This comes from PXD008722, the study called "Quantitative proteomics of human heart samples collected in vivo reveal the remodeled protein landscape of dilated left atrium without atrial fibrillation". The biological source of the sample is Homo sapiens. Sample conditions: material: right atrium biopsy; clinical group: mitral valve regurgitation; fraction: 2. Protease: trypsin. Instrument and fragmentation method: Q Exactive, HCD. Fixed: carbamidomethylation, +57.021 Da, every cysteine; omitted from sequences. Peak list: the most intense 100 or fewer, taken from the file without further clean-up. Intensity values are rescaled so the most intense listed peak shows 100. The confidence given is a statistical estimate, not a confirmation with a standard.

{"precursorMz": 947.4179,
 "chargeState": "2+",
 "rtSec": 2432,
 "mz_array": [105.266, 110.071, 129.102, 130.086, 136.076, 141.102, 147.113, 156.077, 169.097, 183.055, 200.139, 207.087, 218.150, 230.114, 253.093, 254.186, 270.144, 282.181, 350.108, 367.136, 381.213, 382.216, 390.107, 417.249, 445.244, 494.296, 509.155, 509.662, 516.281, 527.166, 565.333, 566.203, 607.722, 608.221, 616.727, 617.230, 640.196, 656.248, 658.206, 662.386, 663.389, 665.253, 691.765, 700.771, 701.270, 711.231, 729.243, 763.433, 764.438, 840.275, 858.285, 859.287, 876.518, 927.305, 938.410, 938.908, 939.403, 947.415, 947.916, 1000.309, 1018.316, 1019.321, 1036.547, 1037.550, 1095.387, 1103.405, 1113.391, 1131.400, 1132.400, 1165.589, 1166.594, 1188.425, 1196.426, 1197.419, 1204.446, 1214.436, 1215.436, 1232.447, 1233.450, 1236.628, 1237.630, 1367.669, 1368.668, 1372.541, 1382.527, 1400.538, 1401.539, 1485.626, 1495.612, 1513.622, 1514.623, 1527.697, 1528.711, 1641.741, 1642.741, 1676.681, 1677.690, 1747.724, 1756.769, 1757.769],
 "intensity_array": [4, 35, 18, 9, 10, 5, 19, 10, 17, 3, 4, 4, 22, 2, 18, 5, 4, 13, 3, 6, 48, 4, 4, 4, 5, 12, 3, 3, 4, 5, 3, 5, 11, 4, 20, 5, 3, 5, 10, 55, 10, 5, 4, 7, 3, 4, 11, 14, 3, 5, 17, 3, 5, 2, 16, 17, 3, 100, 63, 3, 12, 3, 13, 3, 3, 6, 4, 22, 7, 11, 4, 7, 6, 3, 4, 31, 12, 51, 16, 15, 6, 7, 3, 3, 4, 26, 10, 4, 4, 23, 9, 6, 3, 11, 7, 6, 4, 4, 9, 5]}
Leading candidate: HN[Deamidated]NCMAECLTPAIYAK 99%
Modified residues: deamidation on N2
Elemental formula: C79H124N22O26S3
Mass error: -0.4 ppm
Matched intensity: 95%
Bonds covered: 15 of 15
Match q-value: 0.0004
Source protein: Creatine kinase S-type, mitochondrial (CKMT2, P17540)
Position in protein: 60-75
Species: Homo sapiens
Order not fixed by the main ion series: none
What each peak is: immonium H (110.071); y(1)-H2O (129.102); y(1)-NH3 (130.086); immonium Y (136.076); int PA-CO (141.102); y(1) (147.113); int PA (169.097); y(2)-H2O (200.139); y(2) (218.150); b(2) (253.093); int TPA (270.144); int PAI (282.181); b(3)-NH3 (350.108); b(3) (367.136); y(3) (381.213); y(3) M+1 (382.216); int N[Deamidated]NC (390.107); int PAIY (445.244); y(4) (494.296); b(4)-H2O (509.155); b(8)++ (509.662); int PAIYA (516.281); b(4) (527.166); y(5) (565.333); b(9)++ (566.203); b(10)-H2O++ (607.722); b(10)-H2O++ M+1 (608.221); b(10)++ (616.727); b(10)++ M+1 (617.230); b(5)-H2O (640.196); b(11)-H2O++ (656.248); b(5) (658.206); y(6) (662.386); y(6) M+1 (663.389); b(11)++ (665.253); b(12)-H2O++ (691.765); b(12)++ (700.771); b(12)++ M+1 (701.270); b(6)-H2O (711.231); b(6) (729.243); y(7) (763.433); y(7) M+1 (764.438); b(7)-H2O (840.275); b(7) (858.285); b(7) M+1 (859.287); y(8) (876.518); precursor-H2O++ (938.410); precursor-H2O++ M+1 (938.908); precursor-H2O++ M+2 (939.403); precursor++ (947.415); precursor++ M+1 (947.916); b(8)-H2O (1000.309); b(8) (1018.316); b(8) M+1 (1019.321); y(9) (1036.547); y(9) M+1 (1037.550); a(9) (1103.405); b(9)-H2O (1113.391); b(9) (1131.400); b(9) M+1 (1132.400); y(10) (1165.589); y(10) M+1 (1166.594); a(10) (1204.446); b(10)-H2O (1214.436); b(10)-H2O M+1 (1215.436); b(10) (1232.447); b(10) M+1 (1233.450); y(11) (1236.628); y(11) M+1 (1237.630); y(12) (1367.669); y(12) M+1 (1368.668); a(12) (1372.541); b(12)-H2O (1382.527); b(12) (1400.538); b(12) M+1 (1401.539); a(13) (1485.626); b(13)-H2O (1495.612); b(13) (1513.622); b(13) M+1 (1514.623); y(13) (1527.697); y(13) M+1 (1528.711); y(14) (1641.741); y(14) M+1 (1642.741); b(14) (1676.681); b(14) M+1 (1677.690); b(15) (1747.724); y(15) (1756.769); y(15) M+1 (1757.769)